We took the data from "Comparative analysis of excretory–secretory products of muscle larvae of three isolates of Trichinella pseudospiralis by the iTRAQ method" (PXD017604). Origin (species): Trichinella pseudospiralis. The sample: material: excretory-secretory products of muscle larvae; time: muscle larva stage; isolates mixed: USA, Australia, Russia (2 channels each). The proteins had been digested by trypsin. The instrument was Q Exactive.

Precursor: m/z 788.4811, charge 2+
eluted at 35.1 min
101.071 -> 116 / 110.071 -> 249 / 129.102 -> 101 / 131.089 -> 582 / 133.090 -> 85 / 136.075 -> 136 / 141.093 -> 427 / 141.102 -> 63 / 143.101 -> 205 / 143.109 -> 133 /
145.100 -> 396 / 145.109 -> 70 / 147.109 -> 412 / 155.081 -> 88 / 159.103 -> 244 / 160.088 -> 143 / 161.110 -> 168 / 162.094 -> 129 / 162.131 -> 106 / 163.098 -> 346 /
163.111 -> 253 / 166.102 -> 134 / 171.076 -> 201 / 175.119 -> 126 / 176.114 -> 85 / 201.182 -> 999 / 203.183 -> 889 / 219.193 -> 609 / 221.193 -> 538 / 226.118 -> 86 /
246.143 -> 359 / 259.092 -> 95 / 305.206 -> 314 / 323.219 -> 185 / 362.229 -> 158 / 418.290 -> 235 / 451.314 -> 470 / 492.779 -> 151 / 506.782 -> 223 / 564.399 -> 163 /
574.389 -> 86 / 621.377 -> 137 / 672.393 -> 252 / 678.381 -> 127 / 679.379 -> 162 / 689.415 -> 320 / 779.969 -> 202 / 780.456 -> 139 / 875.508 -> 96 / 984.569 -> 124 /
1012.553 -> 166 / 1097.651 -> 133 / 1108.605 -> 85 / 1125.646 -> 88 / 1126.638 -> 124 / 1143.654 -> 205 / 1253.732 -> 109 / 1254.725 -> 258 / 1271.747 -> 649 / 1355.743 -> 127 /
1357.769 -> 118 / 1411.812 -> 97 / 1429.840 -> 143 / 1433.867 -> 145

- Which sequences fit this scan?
  1. [iTRAQ8plex]-IRDWHLK[iTRAQ8plex] (prob. 98%)

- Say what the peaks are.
  451.314 y1 | 564.399 y2 | 418.290 b1 | 574.389 b2 | 689.415 b3 | 875.508 b4 | 1012.553 b5 | 506.782 b5^2+ | 1125.646 b6 | 984.569 y5-18 | 492.779 y5-18^2+ | 672.393 b3-17 | 1108.605 b6-17 | 779.969 p-17^2+ | 110.071 imm(H)